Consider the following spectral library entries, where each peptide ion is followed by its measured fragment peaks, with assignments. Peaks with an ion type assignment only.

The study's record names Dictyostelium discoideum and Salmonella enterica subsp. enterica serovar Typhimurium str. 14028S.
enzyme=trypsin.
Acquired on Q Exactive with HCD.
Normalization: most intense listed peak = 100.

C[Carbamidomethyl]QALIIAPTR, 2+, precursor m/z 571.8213
854.541  100 "y8"
783.507  68 "y7"
670.425  82 "y6"
557.338  74 "y5"
444.256  32 "y4"
360.132  67 "b3"
356.191  17 "y3-NH3"
289.096  65 "b2"
175.119  78 "y1"
133.043  58 "a1"
101.071  17 "imm. Q"
Confidence: 99%

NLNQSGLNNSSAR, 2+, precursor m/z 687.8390
1147.544  37 "y11"
1130.510  8 "y11-NH3"
1033.498  37 "y10"
1016.478  6 "y10-NH3"
905.441  91 "y9"
818.412  59 "y8"
761.382  9 "y7"
679.331  4 "precursor-NH3^2"
648.304  36 "y6"
540.237  6 "b5-NH3"
534.261  18 "y5"
508.250  5 "y10-H2O^2"
470.233  8 "b4"
453.206  6 "b4-NH3"
420.220  7 "y4"
342.175  20 "b3"
325.149  16 "b3-NH3"
243.108  21 "int NQ"
228.134  48 "b2"
200.139  100 "a2"
175.119  17 "y1"
Confidence: 99%